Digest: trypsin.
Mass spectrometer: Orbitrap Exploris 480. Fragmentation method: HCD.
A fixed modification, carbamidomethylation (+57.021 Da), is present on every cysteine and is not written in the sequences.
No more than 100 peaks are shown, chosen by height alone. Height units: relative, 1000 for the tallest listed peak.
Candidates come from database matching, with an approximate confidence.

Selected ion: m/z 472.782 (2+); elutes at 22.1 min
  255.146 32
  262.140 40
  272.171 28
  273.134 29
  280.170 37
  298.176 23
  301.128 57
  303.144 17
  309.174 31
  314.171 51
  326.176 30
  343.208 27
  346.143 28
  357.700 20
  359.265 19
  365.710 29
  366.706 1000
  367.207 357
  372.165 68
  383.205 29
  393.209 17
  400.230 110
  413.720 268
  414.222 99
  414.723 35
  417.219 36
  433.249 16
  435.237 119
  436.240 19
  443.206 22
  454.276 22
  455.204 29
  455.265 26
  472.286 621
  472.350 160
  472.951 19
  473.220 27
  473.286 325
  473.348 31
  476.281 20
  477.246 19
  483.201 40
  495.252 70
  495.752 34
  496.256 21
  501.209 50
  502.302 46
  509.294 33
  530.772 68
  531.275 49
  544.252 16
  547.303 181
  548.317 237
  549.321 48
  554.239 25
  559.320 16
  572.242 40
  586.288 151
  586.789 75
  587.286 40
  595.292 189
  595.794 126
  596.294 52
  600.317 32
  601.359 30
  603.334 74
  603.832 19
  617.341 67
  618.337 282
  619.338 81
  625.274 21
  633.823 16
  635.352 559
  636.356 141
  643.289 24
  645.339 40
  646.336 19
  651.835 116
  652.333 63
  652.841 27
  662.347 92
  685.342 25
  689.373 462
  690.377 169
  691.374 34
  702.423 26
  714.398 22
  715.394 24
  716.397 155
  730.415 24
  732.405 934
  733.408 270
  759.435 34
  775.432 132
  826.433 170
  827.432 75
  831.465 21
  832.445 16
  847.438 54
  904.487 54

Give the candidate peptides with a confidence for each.
1. IVPSIYRP (near certain, 99%)

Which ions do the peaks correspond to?
| m/z | ion |
|---|---|
| 255.146 | y2-NH3 |
| 272.171 | y2 |
| 298.176 | internal PSI |
| 309.174 | y5-H2O++ |
| 357.700 | y6-H2O++ |
| 366.706 | y6++ |
| 367.207 | y6++ isotope |
| 435.237 | y3 |
| 436.240 | y3 isotope |
| 548.317 | y4 |
| 549.321 | y4 isotope |
| 617.341 | y5-H2O |
| 635.352 | y5 |
| 636.356 | y5 isotope |
| 714.398 | y6-H2O |
| 732.405 | y6 |
| 733.408 | y6 isotope |
| 831.465 | y7 |